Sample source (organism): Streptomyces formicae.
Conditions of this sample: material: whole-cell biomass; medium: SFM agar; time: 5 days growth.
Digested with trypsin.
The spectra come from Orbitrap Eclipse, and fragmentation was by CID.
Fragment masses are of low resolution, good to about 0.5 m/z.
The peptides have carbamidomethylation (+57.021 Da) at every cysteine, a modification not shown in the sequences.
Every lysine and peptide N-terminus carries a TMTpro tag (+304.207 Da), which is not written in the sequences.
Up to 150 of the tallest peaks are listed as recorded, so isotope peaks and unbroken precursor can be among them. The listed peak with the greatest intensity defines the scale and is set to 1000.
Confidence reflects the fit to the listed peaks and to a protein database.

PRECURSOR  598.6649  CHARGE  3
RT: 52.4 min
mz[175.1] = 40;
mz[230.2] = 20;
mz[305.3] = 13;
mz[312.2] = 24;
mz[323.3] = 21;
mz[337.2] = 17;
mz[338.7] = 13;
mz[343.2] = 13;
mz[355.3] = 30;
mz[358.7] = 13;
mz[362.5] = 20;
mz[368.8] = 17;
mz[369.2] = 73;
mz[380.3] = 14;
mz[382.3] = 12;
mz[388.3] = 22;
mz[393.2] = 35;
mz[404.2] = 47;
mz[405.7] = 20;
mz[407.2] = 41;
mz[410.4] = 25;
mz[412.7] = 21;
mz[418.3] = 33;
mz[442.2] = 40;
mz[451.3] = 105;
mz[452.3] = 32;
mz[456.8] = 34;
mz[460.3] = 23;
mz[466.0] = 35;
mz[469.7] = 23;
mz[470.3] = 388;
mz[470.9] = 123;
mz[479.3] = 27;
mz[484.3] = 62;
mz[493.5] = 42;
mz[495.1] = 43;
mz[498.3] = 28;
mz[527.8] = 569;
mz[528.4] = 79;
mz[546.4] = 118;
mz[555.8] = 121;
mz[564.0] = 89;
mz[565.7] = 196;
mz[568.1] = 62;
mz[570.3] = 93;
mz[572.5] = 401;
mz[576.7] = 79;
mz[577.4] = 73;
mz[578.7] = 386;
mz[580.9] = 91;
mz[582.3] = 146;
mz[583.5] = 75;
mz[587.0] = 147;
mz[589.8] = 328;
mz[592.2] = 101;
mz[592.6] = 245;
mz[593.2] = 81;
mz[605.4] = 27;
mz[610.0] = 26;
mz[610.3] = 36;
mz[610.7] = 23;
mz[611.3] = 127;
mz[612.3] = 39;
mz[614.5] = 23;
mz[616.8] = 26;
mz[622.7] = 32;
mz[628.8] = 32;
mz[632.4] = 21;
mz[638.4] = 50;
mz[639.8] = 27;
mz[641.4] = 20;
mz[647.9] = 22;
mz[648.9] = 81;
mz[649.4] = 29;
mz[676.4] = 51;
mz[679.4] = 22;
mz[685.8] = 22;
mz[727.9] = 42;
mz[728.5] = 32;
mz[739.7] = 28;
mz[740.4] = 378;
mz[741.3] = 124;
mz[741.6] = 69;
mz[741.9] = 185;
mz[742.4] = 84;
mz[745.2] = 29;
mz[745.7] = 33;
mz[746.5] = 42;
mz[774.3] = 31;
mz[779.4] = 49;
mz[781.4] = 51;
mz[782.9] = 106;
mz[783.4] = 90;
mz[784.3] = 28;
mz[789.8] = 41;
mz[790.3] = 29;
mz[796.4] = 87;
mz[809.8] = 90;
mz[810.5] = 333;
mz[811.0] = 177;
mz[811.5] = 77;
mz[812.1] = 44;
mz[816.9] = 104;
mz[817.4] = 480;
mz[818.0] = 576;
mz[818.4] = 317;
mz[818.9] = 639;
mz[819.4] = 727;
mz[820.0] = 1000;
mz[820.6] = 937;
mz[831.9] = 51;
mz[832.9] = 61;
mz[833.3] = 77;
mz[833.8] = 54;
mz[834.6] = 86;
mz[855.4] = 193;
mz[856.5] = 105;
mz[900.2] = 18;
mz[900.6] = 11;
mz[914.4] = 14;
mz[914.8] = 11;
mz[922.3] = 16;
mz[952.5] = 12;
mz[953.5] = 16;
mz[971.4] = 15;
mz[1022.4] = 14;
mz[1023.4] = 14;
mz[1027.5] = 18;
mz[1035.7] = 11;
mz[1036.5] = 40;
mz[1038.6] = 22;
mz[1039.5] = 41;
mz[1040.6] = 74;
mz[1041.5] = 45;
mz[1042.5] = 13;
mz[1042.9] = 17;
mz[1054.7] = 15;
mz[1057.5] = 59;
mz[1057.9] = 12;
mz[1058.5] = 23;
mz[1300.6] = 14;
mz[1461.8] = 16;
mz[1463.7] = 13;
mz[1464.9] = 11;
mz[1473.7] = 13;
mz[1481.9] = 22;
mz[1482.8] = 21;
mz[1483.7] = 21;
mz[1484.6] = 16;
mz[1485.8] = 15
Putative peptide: KSDDELWHR (prob. 99%)
Modifications: only the fixed ones | Chemical formula: C67[13C]14H126N18[15N]4O23 | Monoisotopic mass: 1792.9717 Da | Intensity explained: 20% | Backbone bonds with an ion: 7 of 8 | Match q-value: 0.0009 | Observed mass: 1792.973 Da
Fragment annotation: 175.1 y1 | 312.2 y2 | 498.3 y3 | 611.3 y4 | 740.4 y5 | 855.4 y6 | 1057.5 y8 | 470.3 b3^2 | 527.8 b4^2 | 592.2 b5^2 | 648.9 b6^2 | 741.9 b7^2 | 810.5 b8^2 | 796.4 a2 | 612.3 y4 M+1 | 741.3 y5 M+1 | 856.5 y6 M+1